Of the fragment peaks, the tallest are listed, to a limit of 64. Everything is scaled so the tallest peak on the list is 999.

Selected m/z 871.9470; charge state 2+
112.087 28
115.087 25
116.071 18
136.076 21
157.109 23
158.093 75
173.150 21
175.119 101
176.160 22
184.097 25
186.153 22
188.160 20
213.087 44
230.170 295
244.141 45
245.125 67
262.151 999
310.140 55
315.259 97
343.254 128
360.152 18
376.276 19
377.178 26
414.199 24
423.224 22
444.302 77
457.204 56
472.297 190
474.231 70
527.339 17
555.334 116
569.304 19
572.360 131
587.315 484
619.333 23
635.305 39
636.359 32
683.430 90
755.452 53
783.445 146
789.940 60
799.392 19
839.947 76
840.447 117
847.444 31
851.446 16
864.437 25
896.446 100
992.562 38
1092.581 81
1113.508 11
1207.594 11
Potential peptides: {"[+229.1629]-LEM[+15.9949]K[+100.0160]PPDIPDSR": 0.90}
Modifications: a TMT 6/10/11-plex tag on the N-terminus, oxidation on M3 and succinylation on K4 | Elemental formula: C72[13C]4H124N17[15N]O26S | Bonds covered: 10 of 11 | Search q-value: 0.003 | Protein match: Titin (Ttn, A2ASS6) | Location: 9818-9829 | Taxon: Mus musculus | Measured neutral mass: 1741.879 Da
Fragment matches: immonium R-NH3 (112.087), y1-H2O (157.109), y1-NH3 (158.093), y1 (175.119), int(PD) (213.087), cleaved tag (230.170), y2-H2O (244.141), y2-NH3 (245.125), y2 (262.151), int(PPD) (310.140), a1 (315.259), b1 (343.254), y3-NH3 (360.152), y3 (377.178), int(K[+100.0160]PP) (423.224), a2 (444.302), y4-NH3 (457.204), b2 (472.297), y4 (474.231), b3-CH4SO (555.334), y5-H2O (569.304), y5 (587.315), b3 (619.333), int(PPDIPD) (635.305), b4-CH4SO (783.445), y7 (799.392), p-CH4SO++ (839.947), p-CH4SO++ isotope (840.447), b4 (847.444), y8 (896.446), b7-CH4SO (1092.581), y10-CH4SO (1207.594)

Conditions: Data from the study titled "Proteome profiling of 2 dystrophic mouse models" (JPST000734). Sample species: Mus musculus. The sample: strain: C57BL/6 background; material: tibialis anterior muscle; health: mixed: healthy and Duchenne muscular dystrophy models; multiplexed genotypes: wild type, mdx, mdx52 (3 mice each); fraction: IEF fraction 08. Proteins were cut into peptides with trypsin. Spectra from Q Exactive, fragmentation method HCD.